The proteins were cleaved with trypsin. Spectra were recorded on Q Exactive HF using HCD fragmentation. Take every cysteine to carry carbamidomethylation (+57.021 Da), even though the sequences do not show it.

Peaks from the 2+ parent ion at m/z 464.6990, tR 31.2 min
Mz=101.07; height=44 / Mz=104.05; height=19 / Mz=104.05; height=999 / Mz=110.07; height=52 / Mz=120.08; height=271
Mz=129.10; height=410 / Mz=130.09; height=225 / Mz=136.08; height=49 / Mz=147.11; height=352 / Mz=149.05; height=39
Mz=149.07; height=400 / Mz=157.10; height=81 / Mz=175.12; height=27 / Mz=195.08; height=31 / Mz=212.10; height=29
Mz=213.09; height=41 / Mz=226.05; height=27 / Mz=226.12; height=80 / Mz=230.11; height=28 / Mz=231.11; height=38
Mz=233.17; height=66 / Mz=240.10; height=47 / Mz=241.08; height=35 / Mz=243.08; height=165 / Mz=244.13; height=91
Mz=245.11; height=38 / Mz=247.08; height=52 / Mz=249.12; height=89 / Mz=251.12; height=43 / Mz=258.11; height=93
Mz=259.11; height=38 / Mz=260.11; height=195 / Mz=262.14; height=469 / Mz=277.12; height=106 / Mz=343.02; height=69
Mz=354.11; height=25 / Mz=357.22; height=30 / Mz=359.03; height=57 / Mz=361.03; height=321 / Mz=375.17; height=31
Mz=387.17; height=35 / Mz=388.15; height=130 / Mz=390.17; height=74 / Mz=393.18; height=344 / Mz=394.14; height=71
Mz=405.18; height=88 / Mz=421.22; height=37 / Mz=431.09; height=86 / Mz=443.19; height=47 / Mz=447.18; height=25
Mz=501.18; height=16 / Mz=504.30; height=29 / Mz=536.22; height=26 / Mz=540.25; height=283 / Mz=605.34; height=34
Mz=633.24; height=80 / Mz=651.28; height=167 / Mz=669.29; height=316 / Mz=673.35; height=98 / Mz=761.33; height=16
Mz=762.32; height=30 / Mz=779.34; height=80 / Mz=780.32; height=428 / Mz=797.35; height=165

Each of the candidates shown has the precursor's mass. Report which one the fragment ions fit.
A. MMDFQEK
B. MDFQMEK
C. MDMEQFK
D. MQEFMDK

D. b and y ions with a match: 2 for A, 4 for B, 3 for C and 8 for D.

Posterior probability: 99%
Ions assigned:
- 101.07: imm Q
- 104.05: imm M
- 120.08: imm F
- 129.10: y1-H2O
- 130.09: y1-NH3
- 147.11: y1
- 230.11: internal QE-CO
- 240.10: internal QE-H2O
- 243.08: b2-NH3
- 244.13: y2-H2O
- 245.11: y2-NH3
- 247.08: internal MD
- 249.12: internal EF-CO
- 258.11: internal QE
- 259.11: internal EF-H2O
- 260.11: b2
- 262.14: y2
- 277.12: internal EF
- 375.17: y3-H2O
- 387.17: internal QEF-H2O
- 390.17: y6-H2O++
- 393.18: y3
- 394.14: internal FMD
- 405.18: internal QEF
- 536.22: b4
- 540.25: y4
- 651.28: y5-H2O
- 669.29: y5
- 779.34: y6-H2O
- 780.32: y6-NH3
- 797.35: y6